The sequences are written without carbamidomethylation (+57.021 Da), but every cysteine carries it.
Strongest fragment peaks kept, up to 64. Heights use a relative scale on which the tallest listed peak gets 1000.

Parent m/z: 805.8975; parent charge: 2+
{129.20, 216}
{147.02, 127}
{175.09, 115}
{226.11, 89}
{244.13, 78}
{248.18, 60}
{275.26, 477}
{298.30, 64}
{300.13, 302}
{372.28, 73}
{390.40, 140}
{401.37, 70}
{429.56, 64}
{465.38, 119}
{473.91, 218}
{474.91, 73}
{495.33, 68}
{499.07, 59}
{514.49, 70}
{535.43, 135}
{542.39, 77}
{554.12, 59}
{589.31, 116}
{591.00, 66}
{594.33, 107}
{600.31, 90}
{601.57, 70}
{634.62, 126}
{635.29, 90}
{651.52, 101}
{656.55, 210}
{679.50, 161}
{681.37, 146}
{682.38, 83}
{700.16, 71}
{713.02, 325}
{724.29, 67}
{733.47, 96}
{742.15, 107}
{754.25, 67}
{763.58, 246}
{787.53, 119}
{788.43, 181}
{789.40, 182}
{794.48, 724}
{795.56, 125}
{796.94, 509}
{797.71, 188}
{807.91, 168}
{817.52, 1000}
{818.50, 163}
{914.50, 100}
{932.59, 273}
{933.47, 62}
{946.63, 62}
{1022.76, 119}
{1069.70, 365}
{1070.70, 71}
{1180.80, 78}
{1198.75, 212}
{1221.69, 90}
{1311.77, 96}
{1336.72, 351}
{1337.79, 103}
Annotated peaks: {"275.26": "y2", "390.40": "y3", "589.31": "y5", "817.52": "y7", "932.59": "y8", "1069.70": "y9", "535.43": "y9^2", "1198.75": "y10", "1311.77": "y11", "656.55": "y11^2", "713.02": "y12^2", "300.13": "b3", "542.39": "b5", "679.50": "b6", "794.48": "b7", "1221.69": "b11", "1336.72": "b12", "129.20": "y1-H2O", "372.28": "y3-H2O", "914.50": "y8-H2O", "1180.80": "y10-H2O", "591.00": "y10-H2O^2", "514.49": "a5", "651.52": "a6", "796.94": "prec-H2O^2", "795.56": "b7 iso1", "818.50": "y7 iso1", "933.47": "y8 iso1", "1070.70": "y9 iso1", "1337.79": "b12 iso1"}
Possible sequences:
- GEILEHDPMAQDKK, 99%
Mods: none; Formula: C68H111N19O24S; Monoisotopic mass: 1609.7770 Da; Precursor mass error: +2.1 ppm; Intensity explained: 65%; From protein: Small ribosomal subunit protein uS3 (rpsC, A0A1S1P4Z3); Position in protein: 205-218; Neutral mass: 1609.780 Da; Residues the ladder does not order: G1-E2, P8-M9, A10-Q11

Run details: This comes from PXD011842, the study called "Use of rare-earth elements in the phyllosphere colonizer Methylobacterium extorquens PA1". Sample species: Methylorubrum extorquens PA1. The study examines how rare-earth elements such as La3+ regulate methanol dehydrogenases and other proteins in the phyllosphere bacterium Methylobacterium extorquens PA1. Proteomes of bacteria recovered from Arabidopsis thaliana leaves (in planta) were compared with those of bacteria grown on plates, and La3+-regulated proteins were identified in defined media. Proteins were proteolysed with trypsin. The peptide ions were fragmented by HCD; the mass spectrometer was Orbitrap Fusion. Expect fragment mass errors of up to 0.5 m/z.